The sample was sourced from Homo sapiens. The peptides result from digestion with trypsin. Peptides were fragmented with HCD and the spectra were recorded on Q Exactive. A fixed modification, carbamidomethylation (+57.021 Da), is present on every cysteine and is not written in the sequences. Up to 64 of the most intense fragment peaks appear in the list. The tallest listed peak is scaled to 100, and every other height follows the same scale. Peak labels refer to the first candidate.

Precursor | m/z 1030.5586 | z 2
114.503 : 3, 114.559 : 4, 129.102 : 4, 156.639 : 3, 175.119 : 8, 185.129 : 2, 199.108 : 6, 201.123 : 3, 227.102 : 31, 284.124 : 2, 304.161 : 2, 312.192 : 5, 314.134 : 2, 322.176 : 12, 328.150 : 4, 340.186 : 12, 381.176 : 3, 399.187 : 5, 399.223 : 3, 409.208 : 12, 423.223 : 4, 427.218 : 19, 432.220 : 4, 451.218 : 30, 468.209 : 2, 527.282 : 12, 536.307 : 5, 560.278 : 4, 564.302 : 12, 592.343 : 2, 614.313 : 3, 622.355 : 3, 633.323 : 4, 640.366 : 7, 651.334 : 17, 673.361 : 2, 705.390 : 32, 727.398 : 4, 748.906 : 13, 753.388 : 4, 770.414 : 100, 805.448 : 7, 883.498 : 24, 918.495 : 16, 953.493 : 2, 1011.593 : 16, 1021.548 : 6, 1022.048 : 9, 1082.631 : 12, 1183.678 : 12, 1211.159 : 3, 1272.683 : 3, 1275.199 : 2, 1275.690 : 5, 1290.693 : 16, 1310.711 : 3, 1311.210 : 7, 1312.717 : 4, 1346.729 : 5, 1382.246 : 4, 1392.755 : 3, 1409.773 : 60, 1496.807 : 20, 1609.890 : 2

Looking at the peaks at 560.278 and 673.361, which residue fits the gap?
They sit 113.083 apart, and that matches leucine or isoleucine (L/I) (residue mass 113.084).

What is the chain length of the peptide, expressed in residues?
18 amino acid residues.

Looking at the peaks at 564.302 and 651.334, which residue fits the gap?
The gap equals 87.032 and corresponds to serine (S), which has a residue mass of 87.032.

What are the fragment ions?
{"y1+": 175.119, "y2+": 304.161, "y3+": 432.220, "y4+": 560.278, "y5+": 673.361, "y6+": 770.414, "y7+": 883.498, "y8+": 1011.593, "y9+": 1082.631, "y10+": 1183.678, "y10++": 592.343, "y11+": 1312.717, "y12+": 1409.773, "y12++": 705.390, "y13+": 1496.807, "y13++": 748.906, "y14+": 1609.890, "y14++": 805.448, "y16++": 918.495, "b3+": 322.176, "b4+": 451.218, "b5+": 564.302, "b6+": 651.334, "b12+": 1290.693, "y6-NH3+": 753.388, "y12-NH3+": 1392.755, "b6-H2O+": 633.323, "b12-H2O+": 1272.683, "a4+": 423.223, "a5+": 536.307, "p-H2O++": 1021.548, "p-NH3++": 1022.048, "PE-CO internal": 199.108, "LS internal": 201.123, "PE internal": 227.102, "SPE internal": 314.134, "PET internal": 328.150, "LPE internal": 340.186, "PETA internal": 399.187, "PELS internal": 427.218, "PETAK internal": 527.282, "PETAKI internal": 640.366}

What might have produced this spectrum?
(-17.03)-QLPELSPETAKIPLQQER 0.99

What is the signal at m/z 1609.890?
The m/z 1609.890 peak is y14+, meaning the last 14 residues (LSPETAKIPLQQER), charge 1+.